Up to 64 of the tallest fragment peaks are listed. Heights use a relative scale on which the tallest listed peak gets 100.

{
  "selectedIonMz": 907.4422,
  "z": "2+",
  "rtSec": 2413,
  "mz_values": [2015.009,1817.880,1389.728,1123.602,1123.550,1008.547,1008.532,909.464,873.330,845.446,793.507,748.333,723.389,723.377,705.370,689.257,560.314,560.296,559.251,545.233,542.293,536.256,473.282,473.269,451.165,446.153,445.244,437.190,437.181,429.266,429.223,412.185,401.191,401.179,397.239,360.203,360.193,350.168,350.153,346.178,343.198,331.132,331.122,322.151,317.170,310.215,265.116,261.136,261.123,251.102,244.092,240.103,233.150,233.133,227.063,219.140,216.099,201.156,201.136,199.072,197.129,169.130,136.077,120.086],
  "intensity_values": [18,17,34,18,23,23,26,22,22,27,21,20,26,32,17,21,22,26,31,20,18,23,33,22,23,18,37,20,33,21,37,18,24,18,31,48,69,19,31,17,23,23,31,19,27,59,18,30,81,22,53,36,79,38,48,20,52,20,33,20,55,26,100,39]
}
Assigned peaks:
233.150 → y2 +TL
261.123 → b2 +YP
360.193 → b3 +V
473.282 → b4 +I
560.314 → b5 +S
723.377 → b6 +Y
909.464 → b7 +W
1008.532 → b8 +V
1123.550 → b9 +D
343.198 → y3-H2O
542.293 → b5-H2O
705.370 → b6-H2O
233.133 → a2
310.215 → internal PVI
331.132 → internal DSQ
401.191 → internal WVD
437.181 → internal SYW
446.153 → internal DSQD
536.256 → internal SYWV
136.077 → imm. Y
Possible sequences: {"YPVISYWVDSQDQTL": "firm"}
Mods: none; Elemental formula: C84H120N18O27; Calculated monoisotopic mass: 1812.8570 Da; Bond coverage: 9 of 14; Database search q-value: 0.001; Observed mass: 1812.870 Da; Order not fixed by the main ion series: Y1-P2, S10-Q13, T14-L15

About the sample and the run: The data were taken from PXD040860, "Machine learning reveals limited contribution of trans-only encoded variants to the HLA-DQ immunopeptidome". Sample origin: Homo sapiens. Sample details: run type: fraction series; strain: IHW09004; material: HLA-homozygous B lymphoblastoid cells; medium: RPMI with 15% fetal bovine serum and sodium pyruvate; extract: HLA-DQ-bound peptides (SPVL3 antibody affinity eluate); fraction: RP-HPLC fraction 26. The spectra come from peptides that were not subjected to protease digestion. MS/MS acquired on TripleTOF 5600.